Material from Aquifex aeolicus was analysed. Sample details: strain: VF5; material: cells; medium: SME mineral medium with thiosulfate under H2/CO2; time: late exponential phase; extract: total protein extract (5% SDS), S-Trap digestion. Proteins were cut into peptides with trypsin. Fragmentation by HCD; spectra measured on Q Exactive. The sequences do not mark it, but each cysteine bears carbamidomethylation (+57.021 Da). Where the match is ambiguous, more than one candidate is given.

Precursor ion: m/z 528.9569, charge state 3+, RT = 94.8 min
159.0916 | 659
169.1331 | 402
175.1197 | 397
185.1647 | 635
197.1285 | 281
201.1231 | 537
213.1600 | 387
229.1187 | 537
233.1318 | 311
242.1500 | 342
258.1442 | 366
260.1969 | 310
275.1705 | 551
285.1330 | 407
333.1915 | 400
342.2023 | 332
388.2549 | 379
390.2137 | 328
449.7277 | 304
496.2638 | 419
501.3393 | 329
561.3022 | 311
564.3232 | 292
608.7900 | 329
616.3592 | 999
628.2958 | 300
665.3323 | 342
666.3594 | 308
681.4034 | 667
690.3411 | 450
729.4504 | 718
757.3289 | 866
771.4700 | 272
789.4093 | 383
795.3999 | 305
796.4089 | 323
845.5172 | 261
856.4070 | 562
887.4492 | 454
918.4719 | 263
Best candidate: DKPESAEVIDIIQK, highly likely, 90%
PTMs: none | Precursor error: +5.2 ppm | Matched intensity: 32% | Bond coverage: 7 of 13 | Protein: Uncharacterized protein aq_1583 (aq_1583, O67523) | Protein positions: 146-159 | Protein's organism: Aquifex aeolicus | Order taken from the database: D1-A6, Q13-K14
Fragment matches:
  258.14 y2-NH3
  275.17 y2
  342.20 int. EVI
  388.25 y3
  501.34 y4
  616.36 y5
  628.30 b6
  729.45 y6
  757.33 b7
  856.41 b8